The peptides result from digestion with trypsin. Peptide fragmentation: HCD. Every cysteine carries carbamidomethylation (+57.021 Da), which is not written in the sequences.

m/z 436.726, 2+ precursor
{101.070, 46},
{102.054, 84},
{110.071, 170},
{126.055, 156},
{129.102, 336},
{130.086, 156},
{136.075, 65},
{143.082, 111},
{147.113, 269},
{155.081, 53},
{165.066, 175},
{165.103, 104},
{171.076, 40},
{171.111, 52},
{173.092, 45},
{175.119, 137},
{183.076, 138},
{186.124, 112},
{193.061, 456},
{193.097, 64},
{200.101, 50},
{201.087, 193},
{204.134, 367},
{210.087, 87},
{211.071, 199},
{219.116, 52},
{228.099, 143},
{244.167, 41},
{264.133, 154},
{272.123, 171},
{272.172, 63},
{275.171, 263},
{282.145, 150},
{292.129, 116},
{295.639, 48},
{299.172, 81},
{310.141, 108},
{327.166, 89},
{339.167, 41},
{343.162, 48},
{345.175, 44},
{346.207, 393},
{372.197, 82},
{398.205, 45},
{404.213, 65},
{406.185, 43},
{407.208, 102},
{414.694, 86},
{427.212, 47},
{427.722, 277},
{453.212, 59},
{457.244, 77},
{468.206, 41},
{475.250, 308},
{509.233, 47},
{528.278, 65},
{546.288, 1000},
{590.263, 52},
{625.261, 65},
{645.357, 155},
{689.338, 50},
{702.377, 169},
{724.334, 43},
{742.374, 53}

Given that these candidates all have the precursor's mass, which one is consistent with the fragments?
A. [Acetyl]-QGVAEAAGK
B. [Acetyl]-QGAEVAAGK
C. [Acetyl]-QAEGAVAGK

Answer A: [Acetyl]-QGVAEAAGK. The b and y ions that match come to 12 for A, 8 for B and 5 for C.

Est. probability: 0.99
What each peak is: 101.07 is Imm-Q, 102.05 is Imm-E, 129.10 is y1-H2O, 130.09 is y1-NH3, 143.08 is a1, 147.11 is y1, 171.08 is b1, 171.11 is internal VA, 173.09 is internal AE-CO, 183.08 is internal AE-H2O, 186.12 is y2-H2O, 200.10 is a2, 201.09 is internal AE, 204.13 is y2, 210.09 is b2-H2O, 211.07 is b2-NH3, 228.10 is b2, 272.12 is internal AEA, 275.17 is y3, 299.17 is a3, 310.14 is b3-NH3, 327.17 is b3, 343.16 is internal AEAA, 346.21 is y4, 398.21 is b4, 427.72 is precursor-H2O^2+, 457.24 is y5-H2O, 475.25 is y5, 509.23 is b5-H2O, 528.28 is y6-H2O, 546.29 is y6, 645.36 is y7, 702.38 is y8